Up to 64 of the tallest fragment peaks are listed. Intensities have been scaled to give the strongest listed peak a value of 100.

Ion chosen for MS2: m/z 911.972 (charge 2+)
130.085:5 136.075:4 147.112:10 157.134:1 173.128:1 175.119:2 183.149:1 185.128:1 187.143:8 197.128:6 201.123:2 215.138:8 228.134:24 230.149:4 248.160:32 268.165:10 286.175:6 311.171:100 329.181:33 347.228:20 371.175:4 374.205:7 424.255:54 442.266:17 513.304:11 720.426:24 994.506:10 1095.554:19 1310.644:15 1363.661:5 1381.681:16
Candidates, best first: {"(+43.01)-AITIASQTNC(+57.02)PLYVTK": "fairly high"}
Elemental formula: C79H131N21O26S; Calculated mass: 1821.9295 Da; Intensity explained: 99%; Protein match: Dihydropyrimidinase-related protein 3 (DPYSL3, Q14195); Position in protein: 239-254; Precursor neutral mass: 1821.929 Da
Peak labels:
mz,ion
311.171,b3-H2O
424.255,b4-H2O
329.181,b3
248.160,y2
228.134,b2
720.426,y6
347.228,y3
1095.554,y9
442.266,b4
1381.681,y12
1310.644,y11
513.304,b5
268.165,TIA-H2O internal
147.112,y1
994.506,y8
215.138,IT internal
187.143,IT-CO internal
374.205,PLY internal
197.128,IT-H2O internal
286.175,TIA internal
1363.661,y12-H2O
130.085,y1-NH3
371.175,C(+57.02)PL internal
230.149,y2-H2O
136.075,imm(Y)
201.123,VT internal
157.134,IA-CO internal
173.128,VT-CO internal
185.128,IA internal

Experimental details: The sample was sourced from Homo sapiens. The digesting enzyme was trypsin. MS instrument: Q Exactive.